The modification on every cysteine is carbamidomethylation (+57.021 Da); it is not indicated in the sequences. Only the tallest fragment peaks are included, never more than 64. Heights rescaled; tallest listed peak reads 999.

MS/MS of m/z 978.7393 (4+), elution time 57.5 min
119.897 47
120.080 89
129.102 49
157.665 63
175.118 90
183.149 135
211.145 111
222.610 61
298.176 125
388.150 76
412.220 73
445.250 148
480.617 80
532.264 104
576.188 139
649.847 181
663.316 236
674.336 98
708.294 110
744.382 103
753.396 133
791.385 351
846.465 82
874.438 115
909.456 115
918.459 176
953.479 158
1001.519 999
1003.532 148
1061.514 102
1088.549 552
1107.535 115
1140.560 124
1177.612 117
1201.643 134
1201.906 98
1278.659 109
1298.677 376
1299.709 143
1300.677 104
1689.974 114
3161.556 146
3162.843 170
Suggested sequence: QTIAHQQQQLTNLQMAAVTMGFGDPLSPLQSMAAQR at M+1
Probability: 0.80
Measured neutral mass: 3910.928 Da (M+1 peak)
Assignments:
- 1001.519: y9
- 1088.549: y10
- 1298.677: y12
- 791.385: y7
- 663.316: y6
- 649.847: y12(2+)
- 953.479: b17(2+)
- 445.250: y4
- 183.149: internal PL-CO
- 1201.643: y11
- 298.176: internal PLS
- 909.456: b16-NH3(2+)
- 211.145: internal PL
- 532.264: b9(2+)
- 744.382: b13-NH3(2+)
- 175.118: y1
- 120.080: immonium F

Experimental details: Source organism: Homo sapiens. Cleaved with trypsin. Fragmentation was carried out by HCD.